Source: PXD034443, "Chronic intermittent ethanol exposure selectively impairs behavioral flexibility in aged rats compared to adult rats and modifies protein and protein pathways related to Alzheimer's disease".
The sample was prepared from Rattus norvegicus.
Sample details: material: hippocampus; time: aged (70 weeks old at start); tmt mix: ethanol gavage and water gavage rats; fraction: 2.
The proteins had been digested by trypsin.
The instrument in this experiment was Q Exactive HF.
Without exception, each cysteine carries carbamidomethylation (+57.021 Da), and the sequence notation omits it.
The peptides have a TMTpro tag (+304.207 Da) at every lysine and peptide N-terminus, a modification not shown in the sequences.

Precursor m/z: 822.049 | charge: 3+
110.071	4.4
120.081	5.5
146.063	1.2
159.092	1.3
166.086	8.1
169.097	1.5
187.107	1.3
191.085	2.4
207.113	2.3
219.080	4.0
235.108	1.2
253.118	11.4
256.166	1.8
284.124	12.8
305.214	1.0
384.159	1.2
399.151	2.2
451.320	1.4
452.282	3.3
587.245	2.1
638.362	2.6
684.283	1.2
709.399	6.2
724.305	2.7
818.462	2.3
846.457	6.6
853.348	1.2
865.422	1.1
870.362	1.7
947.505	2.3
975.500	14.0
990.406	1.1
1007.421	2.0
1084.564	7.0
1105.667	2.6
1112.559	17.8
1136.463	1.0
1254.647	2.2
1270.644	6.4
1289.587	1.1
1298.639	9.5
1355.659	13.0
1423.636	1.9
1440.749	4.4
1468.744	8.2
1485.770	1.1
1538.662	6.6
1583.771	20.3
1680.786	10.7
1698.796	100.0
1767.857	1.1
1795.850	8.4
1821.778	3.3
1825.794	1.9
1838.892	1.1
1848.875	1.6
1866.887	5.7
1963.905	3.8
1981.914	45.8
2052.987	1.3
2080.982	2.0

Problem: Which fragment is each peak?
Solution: y1 at 166.086, y2 at 253.118, y3 at 384.159, b1 at 452.282, b2 at 638.362, b3 at 709.399, b4 at 846.457, b5 at 975.500, b6 at 1112.559, b7 at 1298.639, b8 at 1355.659, b9 at 1468.744, b10 at 1583.771, b11 at 1698.796, b12 at 1795.850, b13 at 1866.887, b14 at 1981.914, b15 at 2080.982, y2-H2O at 235.108, b11-H2O at 1680.786, b13-H2O at 1848.875, b14-H2O at 1963.905, a4 at 818.462, a5 at 947.505, a6 at 1084.564, a7 at 1270.644, a9 at 1440.749, a12 at 1767.857, a13 at 1838.892, a15 at 2052.987, int. PA at 169.097, int. MS-CO at 191.085, int. MS at 219.080, int. DPA at 284.124, int. DDPA at 399.151, H immonium at 110.071, F immonium at 120.081, W immonium at 159.092, cleaved tag at 305.214

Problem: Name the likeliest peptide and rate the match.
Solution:
1. FWAHEHWGLDDPADVMSF (prob. 99%)

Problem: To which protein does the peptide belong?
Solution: 4-aminobutyrate aminotransferase, mitochondrial (Abat, P50554), residues 338 to 355.

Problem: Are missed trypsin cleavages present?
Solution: There are none.